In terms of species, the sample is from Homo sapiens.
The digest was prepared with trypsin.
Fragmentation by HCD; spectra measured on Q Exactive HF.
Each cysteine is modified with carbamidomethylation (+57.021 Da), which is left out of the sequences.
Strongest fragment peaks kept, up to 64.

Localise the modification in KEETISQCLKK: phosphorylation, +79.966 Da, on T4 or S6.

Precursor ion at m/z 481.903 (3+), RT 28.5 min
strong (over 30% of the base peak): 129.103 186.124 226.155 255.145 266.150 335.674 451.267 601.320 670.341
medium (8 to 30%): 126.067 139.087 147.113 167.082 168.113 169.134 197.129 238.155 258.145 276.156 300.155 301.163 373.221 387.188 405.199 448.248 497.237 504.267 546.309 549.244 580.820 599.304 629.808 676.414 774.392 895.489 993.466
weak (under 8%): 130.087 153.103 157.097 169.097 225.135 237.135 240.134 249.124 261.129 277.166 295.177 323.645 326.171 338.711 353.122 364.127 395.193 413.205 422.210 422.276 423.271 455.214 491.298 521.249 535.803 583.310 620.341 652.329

The modification resides on S6; written in full, KEETIS[Phospho]QCLKK. Putting the modification on S6 matches b5++ at 301.163 and b5 at 601.320; putting it on T4 does not.

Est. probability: 0.98
Annotated peaks: 129.103 [y1-H2O], 130.087 [y1-NH3], 147.113 [y1], 240.134 [b2-H2O], 258.145 [b2], 266.150 [y4-NH3++], 301.163 [b5++], 335.674 [b6-H3PO4++], 387.188 [b3], 583.310 [b5-H2O], 601.320 [b5], 670.341 [b6-H3PO4]